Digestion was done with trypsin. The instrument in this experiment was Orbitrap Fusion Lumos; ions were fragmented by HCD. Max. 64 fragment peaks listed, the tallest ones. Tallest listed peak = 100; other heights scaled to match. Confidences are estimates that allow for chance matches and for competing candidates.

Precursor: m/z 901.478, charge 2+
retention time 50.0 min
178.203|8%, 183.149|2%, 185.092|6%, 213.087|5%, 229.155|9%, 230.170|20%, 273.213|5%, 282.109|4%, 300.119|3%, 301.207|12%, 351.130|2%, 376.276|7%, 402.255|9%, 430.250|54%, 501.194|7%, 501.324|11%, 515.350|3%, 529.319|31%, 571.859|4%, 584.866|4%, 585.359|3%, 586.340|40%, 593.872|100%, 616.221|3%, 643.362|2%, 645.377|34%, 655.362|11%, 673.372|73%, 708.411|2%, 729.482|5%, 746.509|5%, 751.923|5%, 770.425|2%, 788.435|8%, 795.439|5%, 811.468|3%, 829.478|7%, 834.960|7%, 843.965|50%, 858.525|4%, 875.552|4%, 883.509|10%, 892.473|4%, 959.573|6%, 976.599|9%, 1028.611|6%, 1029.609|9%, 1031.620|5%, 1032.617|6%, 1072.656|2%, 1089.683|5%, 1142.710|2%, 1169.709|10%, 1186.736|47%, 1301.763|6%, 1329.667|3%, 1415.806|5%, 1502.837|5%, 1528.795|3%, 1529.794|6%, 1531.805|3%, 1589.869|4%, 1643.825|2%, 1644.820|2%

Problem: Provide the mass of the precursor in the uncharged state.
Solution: Evaluating 2 × (m/z − 1.00728) gives 1800.941 Da.

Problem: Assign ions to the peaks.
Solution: 376.276 y1, 746.509 y4, 875.552 y5, 976.599 y6, 1089.683 y7, 1186.736 y8, 593.872 y8++, 1301.763 y9, 1415.806 y10, 708.411 y10++, 1502.837 y11, 751.923 y11++, 1589.869 y12, 795.439 y12++, 843.965 y13++, 213.087 b2, 300.119 b3, 501.194 b5, 616.221 b6, 515.350 y2-NH3, 729.482 y4-NH3, 858.525 y5-NH3, 959.573 y6-NH3, 1072.656 y7-NH3, 1169.709 y8-NH3, 584.866 y8-H2O++, 585.359 y8-NH3++, 834.960 y13-H2O++, 282.109 b3-H2O, 185.092 a2, 892.473 parent-H2O++, 655.362 int(PLTETI), 230.170 whole tag

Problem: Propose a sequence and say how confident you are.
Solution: DPSSNDPLTETIRK(+229.16) (0.99)

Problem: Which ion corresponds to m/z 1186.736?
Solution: The peak at m/z 1186.736 belongs to y8, i.e. the last 8 residues (PLTETIRK), charge 1+.